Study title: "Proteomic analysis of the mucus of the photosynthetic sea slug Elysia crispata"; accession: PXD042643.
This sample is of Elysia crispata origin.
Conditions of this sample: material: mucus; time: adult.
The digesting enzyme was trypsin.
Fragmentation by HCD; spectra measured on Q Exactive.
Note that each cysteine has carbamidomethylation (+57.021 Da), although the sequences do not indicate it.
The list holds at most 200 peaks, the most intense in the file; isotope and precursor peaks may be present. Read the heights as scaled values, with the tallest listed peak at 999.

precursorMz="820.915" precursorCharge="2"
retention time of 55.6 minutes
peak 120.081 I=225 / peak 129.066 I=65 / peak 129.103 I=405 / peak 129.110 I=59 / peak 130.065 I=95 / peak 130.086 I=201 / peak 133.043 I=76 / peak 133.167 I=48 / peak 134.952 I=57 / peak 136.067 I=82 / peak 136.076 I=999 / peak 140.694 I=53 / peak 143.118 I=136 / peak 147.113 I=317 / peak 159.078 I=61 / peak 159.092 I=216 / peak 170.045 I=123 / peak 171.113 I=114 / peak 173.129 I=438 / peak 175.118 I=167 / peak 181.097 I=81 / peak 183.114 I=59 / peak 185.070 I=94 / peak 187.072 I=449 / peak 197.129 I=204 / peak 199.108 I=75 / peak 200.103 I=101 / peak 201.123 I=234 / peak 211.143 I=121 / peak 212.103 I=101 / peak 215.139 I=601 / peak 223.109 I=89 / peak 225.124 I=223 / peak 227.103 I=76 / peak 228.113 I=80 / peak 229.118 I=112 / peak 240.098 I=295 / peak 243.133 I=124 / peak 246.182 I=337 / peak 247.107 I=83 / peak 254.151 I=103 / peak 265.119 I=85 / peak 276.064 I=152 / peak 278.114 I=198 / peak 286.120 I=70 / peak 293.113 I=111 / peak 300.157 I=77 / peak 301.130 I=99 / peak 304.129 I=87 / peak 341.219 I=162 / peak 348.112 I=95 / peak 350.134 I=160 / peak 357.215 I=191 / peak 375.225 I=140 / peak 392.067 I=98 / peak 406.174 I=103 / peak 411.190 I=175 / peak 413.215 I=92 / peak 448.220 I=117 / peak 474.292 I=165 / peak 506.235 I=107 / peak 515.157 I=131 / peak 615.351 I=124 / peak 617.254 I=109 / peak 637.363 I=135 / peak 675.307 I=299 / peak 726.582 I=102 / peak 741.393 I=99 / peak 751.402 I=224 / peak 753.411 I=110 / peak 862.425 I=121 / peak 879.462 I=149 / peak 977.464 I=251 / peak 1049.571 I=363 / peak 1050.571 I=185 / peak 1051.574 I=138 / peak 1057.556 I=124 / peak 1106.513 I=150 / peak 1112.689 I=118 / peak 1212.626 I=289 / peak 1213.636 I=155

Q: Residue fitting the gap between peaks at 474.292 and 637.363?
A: The separation is 163.071, consistent with tyrosine (Y) at residue mass 163.063.

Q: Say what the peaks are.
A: 147.113 = y1 +K, 246.182 = y2 +V, 375.225 = y3 +E, 474.292 = y4 +V, 637.363 = y5 +Y, 751.402 = y6 +N, 879.462 = y7 +Q, 1049.571 = y9 +GL, 1212.626 = y10 +Y, 243.133 = b2 +EL, 300.157 = b3 +G, 129.103 = y1-18, 130.086 = y1-17, 357.215 = y3-18, 862.425 = y7-17, 225.124 = b2-18, 411.190 = b4-18, 215.139 = a2, 350.134 = int GEY, 406.174 = int QNY, 413.215 = int GLQN, 136.076 = imm(Y), 1050.571 = y9 13C, 1051.574 = y9 13C2, 1213.636 = y10 13C

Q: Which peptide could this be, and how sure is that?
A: ELGEYGLQNYVEVK
Confidence in the match: 99%